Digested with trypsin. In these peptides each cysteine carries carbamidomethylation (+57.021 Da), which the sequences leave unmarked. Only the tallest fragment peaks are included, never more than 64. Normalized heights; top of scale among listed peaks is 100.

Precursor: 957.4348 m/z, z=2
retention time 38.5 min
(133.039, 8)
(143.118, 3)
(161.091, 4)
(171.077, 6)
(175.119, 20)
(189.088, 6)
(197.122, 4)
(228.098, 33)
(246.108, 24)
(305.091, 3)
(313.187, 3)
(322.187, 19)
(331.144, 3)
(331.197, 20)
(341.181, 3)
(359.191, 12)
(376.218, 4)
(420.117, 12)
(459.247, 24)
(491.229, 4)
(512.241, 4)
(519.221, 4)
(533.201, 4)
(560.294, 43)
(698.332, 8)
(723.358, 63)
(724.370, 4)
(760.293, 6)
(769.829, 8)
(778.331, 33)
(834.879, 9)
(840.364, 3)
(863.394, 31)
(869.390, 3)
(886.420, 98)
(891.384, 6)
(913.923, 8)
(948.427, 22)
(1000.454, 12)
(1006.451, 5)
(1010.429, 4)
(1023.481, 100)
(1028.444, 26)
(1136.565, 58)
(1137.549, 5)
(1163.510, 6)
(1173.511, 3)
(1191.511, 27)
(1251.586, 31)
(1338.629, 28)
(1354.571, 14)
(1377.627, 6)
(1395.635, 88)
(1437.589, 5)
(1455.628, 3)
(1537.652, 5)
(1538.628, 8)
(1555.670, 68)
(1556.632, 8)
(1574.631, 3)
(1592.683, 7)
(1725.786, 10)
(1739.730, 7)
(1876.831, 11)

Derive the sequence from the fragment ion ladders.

Taking the precursor at m/z 957.4348 with its charge of 2+, we get a neutral mass of 1912.855 Da.

y ladder from the C-terminus, baseline water + proton = 19.018:
y1 175.119: +156.101 = R
y2 322.187: +147.068 = F
y3 459.247: +137.060 = H
y4 560.294: +101.047 = T
y5 723.358: +163.064 = Y
y6 886.420: +163.062 = Y
y7 1023.481: +137.061 = H
y8 1136.565: +113.084 = L/I
y9 1251.586: +115.021 = D
y10 1338.629: +87.043 = S
y11 1395.635: +57.006 = G
y12 1555.670: +160.035 = C(+57.02)
y14 1725.786: +170.116 = a gap that fits A + V, or G + L/I (order open)
Last y -> MH+ (whole peptide): 188.08 = a gap that fits G + M, or S + T (order open)

The b ladder begins at 1.007 (a proton) and is read from the N-terminus:
b2 189.088: +188.081 = a gap that fits G + M, or S + T (order open)
b3 246.108: +57.020 = G
b4 359.191: +113.083 = L/I
b5 519.221: +160.030 = C(+57.02)
b(n) 891.384: +372.163 = maybe W + W
b(n) 1028.444: +137.060 = H
b(n) 1191.511: +163.067 = Y
b(n) 1354.571: +163.060 = Y
b(n) 1455.628: +101.057 = T
b(n) 1592.683: +137.055 = H
Difference between MH+ less water and the last b ion: 303.17 = a gap that fits F + R (order open)

What the steps support is [gap 188.081]GLCGSDLHYYTHFR; they leave the rest open. Each L may be isoleucine.

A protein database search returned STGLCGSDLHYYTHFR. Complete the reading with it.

188.081 Da is ST, whose residues add up to 188.080.
Whole peptide: calculated 1912.853 Da, measured 1912.855.

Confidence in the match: secure, 99%
Explained peaks:
m/z 161.091: a(2)
m/z 171.077: b(2)-H2O
m/z 175.119: y(1)
m/z 189.088: b(2)
m/z 228.098: b(3)-H2O
m/z 246.108: b(3)
m/z 305.091: int(CGS)
m/z 322.187: y(2)
m/z 331.144: int(GLC)
m/z 331.197: a(4)
m/z 341.181: b(4)-H2O
m/z 359.191: b(4)
m/z 420.117: int(CGSD)
m/z 459.247: y(3)
m/z 491.229: a(5)
m/z 519.221: b(5)
m/z 560.294: y(4)
m/z 698.332: y(11)++
m/z 723.358: y(5)
m/z 760.293: b(8)-H2O
m/z 769.829: y(12)-NH3++
m/z 778.331: y(12)++
m/z 834.879: y(13)++
m/z 863.394: y(14)++
m/z 869.390: y(6)-NH3
m/z 886.420: y(6)
m/z 891.384: b(9)
m/z 913.923: y(15)++
m/z 948.427: precursor-H2O++
m/z 1000.454: a(10)
m/z 1006.451: y(7)-NH3
m/z 1010.429: b(10)-H2O
m/z 1023.481: y(7)
m/z 1028.444: b(10)
m/z 1136.565: y(8)
m/z 1163.510: a(11)
m/z 1173.511: b(11)-H2O
m/z 1191.511: b(11)
m/z 1251.586: y(9)
m/z 1338.629: y(10)
m/z 1354.571: b(12)
m/z 1377.627: y(11)-H2O
m/z 1395.635: y(11)
m/z 1437.589: b(13)-H2O
m/z 1455.628: b(13)
m/z 1537.652: y(12)-H2O
m/z 1538.628: y(12)-NH3
m/z 1555.670: y(12)
m/z 1592.683: b(14)
m/z 1725.786: y(14)
m/z 1739.730: b(15)